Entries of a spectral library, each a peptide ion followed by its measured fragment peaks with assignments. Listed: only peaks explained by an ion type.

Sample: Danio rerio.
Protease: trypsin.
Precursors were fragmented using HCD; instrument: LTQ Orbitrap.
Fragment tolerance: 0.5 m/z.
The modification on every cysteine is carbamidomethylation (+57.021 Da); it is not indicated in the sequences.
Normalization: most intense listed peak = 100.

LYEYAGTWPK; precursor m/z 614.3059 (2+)
136.1,65 <imm(Y)>
147.2,7 <y1>
244.1,37 <y2>
249.2,100 <a2>
277.2,38 <b2>
406.2,10 <b3>
430.3,13 <y3>
588.3,22 <y5>
589.3,6 <y5 M+1>
605.4,5 <prec-H2O(2+)>
659.3,33 <y6>
660.4,9 <y6 M+1>
804.4,2 <y7-H2O>
822.4,41 <y7>
823.4,11 <y7 M+1>
933.4,12 <y8-H2O>
951.4,83 <y8>
952.4,33 <y8 M+1>
1096.6,3 <y9-H2O>
1114.5,32 <y9>
1115.5,19 <y9 M+1>
Match confidence: confident, 99%

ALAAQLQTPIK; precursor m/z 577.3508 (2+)
147.2,16 <y1>
157.1,89 <a2>
185.1,100 <b2>
256.1,66 <b3>
327.2,19 <b4>
357.2,38 <y3>
358.2,9 <y3 M+1>
455.2,14 <b5>
458.3,31 <y4>
586.3,25 <y5>
679.3,7 <b7-NH3>
682.4,6 <y6-NH3>
699.4,61 <y6>
700.4,27 <y6 M+1>
810.5,17 <y7-NH3>
827.5,55 <y7>
828.5,27 <y7 M+1>
898.5,76 <y8>
899.5,25 <y8 M+1>
952.5,11 <y9-NH3>
969.5,91 <y9>
970.5,41 <y9 M+1>
Match confidence: confident, 99%